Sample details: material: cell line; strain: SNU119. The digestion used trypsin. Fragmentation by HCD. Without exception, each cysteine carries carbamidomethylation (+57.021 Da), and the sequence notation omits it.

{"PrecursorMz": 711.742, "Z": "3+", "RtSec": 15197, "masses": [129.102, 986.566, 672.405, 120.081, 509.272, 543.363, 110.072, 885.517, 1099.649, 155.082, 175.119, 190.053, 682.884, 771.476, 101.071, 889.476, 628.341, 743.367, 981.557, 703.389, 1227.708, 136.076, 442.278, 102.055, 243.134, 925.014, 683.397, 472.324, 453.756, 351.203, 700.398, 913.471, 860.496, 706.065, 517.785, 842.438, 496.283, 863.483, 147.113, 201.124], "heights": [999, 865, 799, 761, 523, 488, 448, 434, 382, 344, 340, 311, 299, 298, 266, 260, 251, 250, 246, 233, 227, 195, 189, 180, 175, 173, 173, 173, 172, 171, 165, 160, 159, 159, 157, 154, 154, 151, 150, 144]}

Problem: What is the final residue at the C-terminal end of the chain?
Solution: Arginine (R)

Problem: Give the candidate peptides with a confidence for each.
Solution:
  [Carbamyl]-KLEEIIHQITNVEALIAR (confident, 99%)

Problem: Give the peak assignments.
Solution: 175.119: y1, 472.324: y4, 543.363: y5, 672.405: y6, 771.476: y7, 885.517: y8, 986.566: y9, 1099.649: y10, 1227.708: y11, 682.884: y12++, 860.496: y15++, 925.014: y16++, 981.557: y17++, 453.756: b7++, 517.785: b8++, 889.476: b7-NH3, 509.272: b8-NH3++, 706.065: precursor-NH3+++, 243.134: internal-LE, 101.071: imm. Q, 102.055: imm. E, 110.072: imm. H

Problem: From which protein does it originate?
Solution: Rab3 GTPase-activating protein catalytic subunit (RAB3GAP1, Q15042), residues 828 to 845.

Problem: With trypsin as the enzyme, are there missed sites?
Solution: Uncut after K1; total 1.

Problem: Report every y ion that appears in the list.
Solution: y1, y4, y5, y6, y7, y8, y9, y10, y11, y12, y15, y16 and y17.